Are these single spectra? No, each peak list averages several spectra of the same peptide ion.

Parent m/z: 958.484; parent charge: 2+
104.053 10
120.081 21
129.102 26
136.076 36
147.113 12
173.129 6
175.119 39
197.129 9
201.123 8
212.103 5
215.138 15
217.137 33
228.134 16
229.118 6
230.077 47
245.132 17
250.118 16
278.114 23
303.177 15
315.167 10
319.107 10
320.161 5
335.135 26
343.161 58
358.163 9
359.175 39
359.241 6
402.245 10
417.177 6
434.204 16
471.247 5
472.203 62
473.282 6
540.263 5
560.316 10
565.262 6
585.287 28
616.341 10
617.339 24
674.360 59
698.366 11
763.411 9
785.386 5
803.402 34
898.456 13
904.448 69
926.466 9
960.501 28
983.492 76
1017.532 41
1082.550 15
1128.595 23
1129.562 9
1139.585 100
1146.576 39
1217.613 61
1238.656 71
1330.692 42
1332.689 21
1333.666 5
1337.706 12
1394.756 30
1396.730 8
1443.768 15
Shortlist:
  N[Deamidated]DIEILAELTEGGSAVQR	99%
Modified residues: deamidation on N1
Elemental formula: C80H134N22O32
Theoretical neutral mass: 1914.9535 Da
Share of listed intensity explained: 33%
Bonds covered: 14 of 17
Protein: DNA-binding transcriptional activator EvgA (evgA, P0ACZ4)
Order not fixed by the main ion series: N1-E4
Peak assignments: 175.119 (y1); 303.177 (y2); 315.167 (int(GSAV)); 358.163 (int(DIE)); 402.245 (y3); 471.247 (int(DIEI)); 473.282 (y4); 560.316 (y5); 617.339 (y6); 674.360 (y7); 785.386 (y8-H2O); 803.402 (y8); 904.448 (y9); 1017.532 (y10); 1129.562 (y11-NH3); 1146.576 (y11); 1217.613 (y12); 1330.692 (y13); 1443.768 (y14)

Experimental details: The sample was prepared from Escherichia coli. Precursor fragmentation: HCD.